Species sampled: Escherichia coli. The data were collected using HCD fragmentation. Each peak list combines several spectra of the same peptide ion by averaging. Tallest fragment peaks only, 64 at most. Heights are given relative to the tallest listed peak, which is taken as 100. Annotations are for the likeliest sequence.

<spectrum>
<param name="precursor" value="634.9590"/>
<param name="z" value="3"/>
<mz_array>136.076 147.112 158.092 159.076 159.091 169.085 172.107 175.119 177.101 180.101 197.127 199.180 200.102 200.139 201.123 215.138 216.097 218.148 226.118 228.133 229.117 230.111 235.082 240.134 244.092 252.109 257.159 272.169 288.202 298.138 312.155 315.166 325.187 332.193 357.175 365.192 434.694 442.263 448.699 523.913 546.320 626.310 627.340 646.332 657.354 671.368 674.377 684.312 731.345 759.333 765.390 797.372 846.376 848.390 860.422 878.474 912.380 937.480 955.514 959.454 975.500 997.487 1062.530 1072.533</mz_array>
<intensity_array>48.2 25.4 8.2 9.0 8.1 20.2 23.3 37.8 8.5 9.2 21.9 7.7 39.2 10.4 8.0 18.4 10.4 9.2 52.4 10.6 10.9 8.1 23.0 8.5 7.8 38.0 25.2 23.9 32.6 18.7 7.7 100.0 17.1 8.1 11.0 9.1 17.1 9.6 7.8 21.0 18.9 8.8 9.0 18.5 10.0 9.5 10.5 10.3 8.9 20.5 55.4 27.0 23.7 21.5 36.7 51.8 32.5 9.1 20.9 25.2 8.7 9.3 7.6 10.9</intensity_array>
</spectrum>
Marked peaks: y_7 = 860.422; b_2 +NH = 252.109; b_3 +L = 365.192; b_6 +YAC[+57.0215] = 759.333; b_7++ +H = 448.699; b_11++ = 684.312; b_2-NH3 = 235.082; imm. Y = 136.076
Putative peptide: NHLYAC[+57.0215]HFPLNMEKE
Posterior probability: 0.90
PTMs: carbamidomethylation on C6; Monoisotopic mass: 1901.8553 Da; Protein match: Putrescine export system ATP-binding protein SapD (sapD, P0AAH4); Position in protein: 316-330; Species: Escherichia coli; Residues whose order the peaks leave open: N1-H2, Y4-C6, P9-N11, M12-E15